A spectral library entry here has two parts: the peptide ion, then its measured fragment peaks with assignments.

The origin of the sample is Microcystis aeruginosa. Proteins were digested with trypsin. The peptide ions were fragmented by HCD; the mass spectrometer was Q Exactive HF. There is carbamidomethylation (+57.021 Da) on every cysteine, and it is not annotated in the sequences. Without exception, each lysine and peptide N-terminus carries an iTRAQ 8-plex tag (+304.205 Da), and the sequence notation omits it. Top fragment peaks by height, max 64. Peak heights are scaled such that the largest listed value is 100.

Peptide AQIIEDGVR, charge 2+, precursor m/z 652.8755
[101.071, 5] "imm(Q)"|[112.087, 6] "imm(R-NH3)"|[129.102, 7] "int(GV-CO)"|[136.076, 13]|[139.086, 7]
[141.093, 11]|[141.103, 5]|[143.100, 15]|[145.100, 9]|[145.109, 12]
[147.109, 15]|[149.116, 6]|[157.097, 7] "int(GV)"|[158.092, 16] "y_1-NH3"|[159.104, 9]
[160.087, 7]|[161.110, 10]|[162.094, 7]|[163.098, 9]|[163.111, 6]
[165.118, 4]|[175.119, 60] "y_1"|[187.090, 4]|[200.103, 8]|[201.183, 46]
[203.183, 25]|[205.190, 9]|[219.194, 20]|[221.194, 8]|[223.201, 6]
[286.121, 4]|[296.172, 6]|[304.226, 10]|[305.207, 12]|[313.188, 7]
[314.183, 6] "y_3-NH3"|[331.208, 100] "y_3"|[348.250, 4] "a_1"|[376.246, 31] "b_1"|[404.277, 6]
[429.210, 5] "y_4-NH3"|[434.254, 7]|[446.236, 12] "y_4"|[451.317, 6]|[504.305, 22] "b_2"
[572.336, 4]|[575.279, 5] "y_5"|[589.396, 5] "a_3"|[617.390, 13] "b_3"|[618.372, 10]
[688.359, 9] "y_6"|[730.479, 5] "b_4"|[801.441, 7] "y_7"|[871.542, 4]|[912.479, 4] "y_8-NH3"
[913.494, 4]|[929.501, 8] "y_8"|[974.545, 5] "b_6"|[1000.545, 39]|[1086.560, 7]
[1158.644, 4]|[1159.650, 4]|[1160.648, 6]|[1162.654, 6]
Conf.: 0.99

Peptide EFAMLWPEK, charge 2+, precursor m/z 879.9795
[139.086, 22]|[141.093, 28]|[141.102, 8]|[143.100, 53]|[145.100, 23]
[145.109, 30]|[147.109, 38]|[149.116, 19]|[159.091, 14] "imm(W)"|[159.104, 9]
[161.110, 10]|[163.111, 10]|[175.119, 16]|[188.110, 7]|[199.107, 7]
[201.182, 100]|[203.183, 58]|[205.190, 38]|[219.193, 48]|[221.194, 28]
[223.200, 17]|[227.102, 14]|[304.225, 11]|[305.208, 35] "cleaved tag"|[313.121, 6]
[390.296, 9]|[406.257, 6] "a_1"|[418.292, 65]|[424.281, 6]|[434.250, 59] "b_1"
[436.249, 7]|[451.314, 58] "y_1"|[452.270, 15]|[489.367, 7]|[517.360, 28]
[522.352, 10]|[551.278, 17]|[553.331, 10]|[581.317, 31] "b_2"|[624.360, 11] "a_3"
[645.411, 13]|[652.355, 55] "b_3"|[669.417, 12]|[677.408, 69] "y_3"|[735.356, 7]
[755.403, 12] "a_4"|[774.468, 14]|[783.396, 63] "b_4"|[863.487, 16] "y_4"|[868.488, 10] "a_5"
[873.526, 8]|[885.490, 6]|[896.481, 46] "b_5"|[1038.560, 7]|[1054.563, 8] "a_6"
[1082.558, 10] "b_6"|[1089.613, 11]|[1090.603, 6]|[1109.554, 6]|[1196.585, 15]
[1309.681, 16]|[1453.801, 8]|[1454.786, 11]|[1456.745, 28]
Conf.: 0.90

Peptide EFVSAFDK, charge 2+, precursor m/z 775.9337
[129.102, 2]|[139.086, 9]|[141.093, 19]|[141.102, 5]|[143.100, 34]
[145.100, 13]|[145.109, 26]|[147.109, 26]|[149.117, 7]|[157.097, 4]
[159.104, 8]|[161.111, 13]|[163.111, 8]|[165.117, 2]|[184.096, 2]
[188.110, 10]|[201.183, 100]|[203.183, 46]|[205.190, 27]|[215.120, 3]
[219.149, 2]|[219.193, 49]|[221.194, 20]|[223.200, 11]|[305.209, 16] "cleaved tag"
[348.157, 5]|[363.137, 2]|[406.257, 9] "a_1"|[418.292, 5]|[419.251, 9]
[433.254, 5]|[434.251, 84] "b_1"|[450.310, 4]|[451.315, 56] "y_1"|[495.226, 4]
[532.335, 2]|[549.233, 2]|[553.325, 16] "a_2"|[566.343, 13] "y_2"|[580.319, 2]
[581.320, 54] "b_2"|[652.396, 11] "a_3"|[680.386, 28] "b_3"|[713.411, 8] "y_3"|[749.410, 12] "b_4-H2O"
[762.425, 6]|[767.421, 14] "b_4"|[784.441, 4] "y_4"|[820.443, 10] "b_5-H2O"|[838.451, 10] "b_5"
[871.479, 13] "y_5"|[875.505, 4]|[970.542, 6] "y_6"|[985.522, 5] "b_6"|[1100.554, 15] "b_7"
[1103.612, 2]|[1117.610, 9] "y_7"|[1118.580, 7]|[1228.637, 4]|[1246.663, 18]
[1249.727, 4]|[1332.681, 2]|[1333.662, 4]|[1388.742, 4]
Conf.: 0.99

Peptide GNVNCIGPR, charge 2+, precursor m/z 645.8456
[112.087, 7] "imm(R-NH3)"|[139.087, 10]|[141.093, 14]|[141.102, 7]|[143.100, 18]
[143.109, 6]|[145.100, 20]|[145.109, 16]|[147.109, 23]|[149.116, 8]
[158.081, 10]|[158.092, 7] "y_1-NH3"|[159.104, 11]|[160.088, 100]|[161.110, 12]
[162.095, 18]|[163.098, 91]|[163.111, 21]|[166.102, 58]|[175.119, 16] "y_1"
[176.114, 13]|[201.183, 78]|[203.183, 33]|[205.190, 17]|[215.113, 6]
[219.193, 32]|[221.193, 12]|[223.200, 8]|[255.145, 21] "y_2-NH3"|[272.171, 7] "y_2"
[305.210, 13] "cleaved tag"|[312.167, 23] "y_3-NH3"|[329.193, 15] "y_3"|[362.230, 18] "b_1"|[419.251, 42]
[431.234, 6]|[442.276, 10] "y_4"|[451.315, 17]|[453.282, 6]|[462.296, 13]
[476.273, 20] "b_2"|[490.289, 26]|[522.352, 8]|[547.345, 6] "a_3"|[575.341, 9] "b_3"
[593.390, 10]|[602.310, 7] "y_5"|[637.336, 7] "parent-NH3^2"|[689.383, 12] "b_4"|[700.426, 6]
[716.349, 8] "y_6"|[771.463, 8]|[803.526, 16]|[815.411, 7] "y_7"|[849.415, 10] "b_5"
[929.463, 10] "y_8"|[969.447, 6]|[986.482, 80]|[988.618, 8]|[1072.497, 13]
[1142.577, 6]|[1144.577, 15]|[1146.583, 21]|[1148.580, 15]
Conf.: 0.99

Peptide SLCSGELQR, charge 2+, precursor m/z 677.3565
[101.071, 9] "imm(Q)"|[112.087, 12] "imm(R-NH3)"|[133.043, 9] "imm(C(cam))"|[139.087, 12]|[141.093, 18]
[143.100, 16]|[145.100, 7]|[145.110, 13]|[147.109, 20]|[149.116, 7]
[158.092, 14] "y_1-NH3"|[159.104, 11]|[160.087, 15]|[161.110, 8]|[163.098, 14]
[166.102, 9]|[175.119, 94] "y_1"|[201.183, 60]|[203.183, 34]|[205.190, 14]
[219.193, 22]|[221.194, 13]|[242.150, 8]|[259.146, 8]|[268.139, 8]
[269.124, 14]|[286.151, 20] "y_2-NH3"|[303.177, 13] "y_2"|[305.208, 9]|[364.245, 8] "a_1"
[374.230, 34]|[382.208, 7]|[383.167, 9]|[392.241, 37] "b_1"|[399.232, 7] "y_3-NH3"
[400.192, 10]|[416.262, 21] "y_3"|[434.133, 7] "int(CSGE)"|[505.324, 8] "b_2"|[587.324, 7]
[665.355, 7] "b_3"|[667.368, 7]|[668.350, 11] "parent-H2O^2"|[668.853, 12] "parent-NH3^2"|[688.375, 11]
[689.357, 14] "y_6"|[816.429, 9]|[839.456, 7]|[849.390, 20] "y_7"|[910.451, 7]
[938.449, 16] "b_6"|[962.469, 15] "y_8"|[963.483, 22]|[1032.501, 7]|[1033.492, 7]
[1049.503, 86]|[1050.522, 100]|[1135.520, 11]|[1191.594, 10]|[1206.608, 7]
[1207.601, 16]|[1208.622, 14]|[1209.614, 18]|[1211.613, 13]
Conf.: 0.99